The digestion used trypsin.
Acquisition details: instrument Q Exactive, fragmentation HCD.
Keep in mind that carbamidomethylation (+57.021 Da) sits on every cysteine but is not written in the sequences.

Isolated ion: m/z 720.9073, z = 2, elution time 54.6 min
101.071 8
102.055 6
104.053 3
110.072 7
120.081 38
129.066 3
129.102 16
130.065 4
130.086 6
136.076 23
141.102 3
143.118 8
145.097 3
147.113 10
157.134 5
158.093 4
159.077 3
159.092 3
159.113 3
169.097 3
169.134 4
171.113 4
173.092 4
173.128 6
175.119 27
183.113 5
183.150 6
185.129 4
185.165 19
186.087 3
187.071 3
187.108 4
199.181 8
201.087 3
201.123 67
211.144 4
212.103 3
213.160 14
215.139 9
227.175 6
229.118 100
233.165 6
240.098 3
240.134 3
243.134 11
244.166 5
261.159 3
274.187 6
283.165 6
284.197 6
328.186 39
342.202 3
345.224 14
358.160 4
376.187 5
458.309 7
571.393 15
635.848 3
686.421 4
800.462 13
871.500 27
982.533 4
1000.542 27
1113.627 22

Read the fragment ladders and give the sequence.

The neutral mass calculated from the precursor m/z 720.9073 and charge 2+ is 1439.800 Da.

y ions read from the C-terminal end; the starting point is water plus a proton (19.018):
y1 175.119: +156.101 = R
y2 274.187: +99.068 = V
y3 345.224: +71.037 = A
y4 458.309: +113.085 = L/I
y5 571.393: +113.084 = L/I
y6 686.421: +115.028 = D
y7 800.462: +114.041 = N
y8 871.500: +71.038 = A
y9 1000.542: +129.042 = E
y10 1113.627: +113.085 = L/I
Whole peptide (MH+) minus the last y ion: 327.18 = a stretch that the mass alone does not identify

b series, read from the N-terminus, starting from a proton (1.007):
b2 229.118: +228.111 = perhaps D + L/I, or E + V, or M + P (order unknown)
b3 328.186: +99.068 = V

These singly charged ions give only part of the sequence: [gap 228.111]VLEANDLLAVR. L stands for leucine or isoleucine, which have the same mass.

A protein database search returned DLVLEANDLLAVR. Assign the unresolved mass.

228.111 Da is DL, whose residues add up to 228.111.
Its calculated mass is 1439.798 Da, and the precursor gives 1439.800.

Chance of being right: 0.99
Peak assignments: 175.12 = y1, 274.19 = y2, 345.22 = y3, 458.31 = y4, 571.39 = y5, 686.42 = y6, 800.46 = y7, 871.50 = y8, 1000.54 = y9, 1113.63 = y10, 229.12 = b2, 328.19 = b3, 158.09 = y1-NH3, 982.53 = y9-H2O, 201.12 = a2, 143.12 = int AV-CO, 157.13 = int LA-CO, 171.11 = int AV, 173.09 = int EA-CO, 185.13 = int LA, 185.17 = int LV-CO, 186.09 = int AN, 199.18 = int LL-CO, 201.09 = int EA, 213.16 = int LV, 215.14 = int LE-CO, 227.18 = int LL, 243.13 = int LE, 284.20 = int LAV, 342.20 = int VLE, 102.06 = Imm-E